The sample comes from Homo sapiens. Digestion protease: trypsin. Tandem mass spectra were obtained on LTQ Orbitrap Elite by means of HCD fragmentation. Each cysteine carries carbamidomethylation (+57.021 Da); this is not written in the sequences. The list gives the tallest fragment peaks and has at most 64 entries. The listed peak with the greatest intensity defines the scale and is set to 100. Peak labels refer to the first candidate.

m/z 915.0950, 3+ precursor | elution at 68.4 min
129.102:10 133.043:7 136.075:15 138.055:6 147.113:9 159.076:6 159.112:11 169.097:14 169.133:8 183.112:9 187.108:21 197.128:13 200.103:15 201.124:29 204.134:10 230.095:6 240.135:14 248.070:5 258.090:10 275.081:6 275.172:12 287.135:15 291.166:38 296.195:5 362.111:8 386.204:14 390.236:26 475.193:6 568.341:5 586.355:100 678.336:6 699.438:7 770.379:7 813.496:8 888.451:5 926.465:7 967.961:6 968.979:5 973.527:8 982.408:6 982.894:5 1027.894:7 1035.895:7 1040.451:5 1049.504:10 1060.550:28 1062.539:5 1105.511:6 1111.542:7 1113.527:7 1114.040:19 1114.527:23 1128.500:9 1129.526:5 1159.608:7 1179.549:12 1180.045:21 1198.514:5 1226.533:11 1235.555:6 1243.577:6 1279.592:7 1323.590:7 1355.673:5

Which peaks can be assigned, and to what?
y6 at 586.355, y3 at 291.166, int(TV) at 201.124, y10 at 1060.550, y4 at 390.236, y20(2+) iso1 at 1180.045, b2 at 187.108, y19(2+) at 1114.040, int(AQ) at 200.103, int(SAQ) at 287.135, Y immonium at 136.075, b2-H2O at 169.097, b3-H2O at 240.135, b4 at 386.204, int(PV) at 197.128, y20(2+) at 1179.549, a2 at 159.112, b10 at 1226.533, y1-H2O at 129.102, y18(2+) at 1049.504, y2 at 204.134, int(PC) at 258.090, int(TV-H2O) at 183.112, y1 at 147.113, y9 at 973.527, y8 at 813.496, int(PV-CO) at 169.133, int(SCN) at 362.111, b11 at 1323.590, y11 at 1159.608, y7 at 699.438, C(cam) immonium at 133.043, y19-NH3(2+) at 1105.511, int(SA) at 159.076, int(CN) at 275.081, y17(2+) at 967.961, int(PC-CO) at 230.095, y21(2+) at 1243.577, y6-H2O at 568.341, int(PVV) at 296.195, int(SC) at 248.070

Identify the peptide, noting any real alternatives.
VSAQMEYCRTPCTVSCNIPVVSGK
Reliability: 0.99

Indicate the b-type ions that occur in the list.
b2, b4, b10 and b11.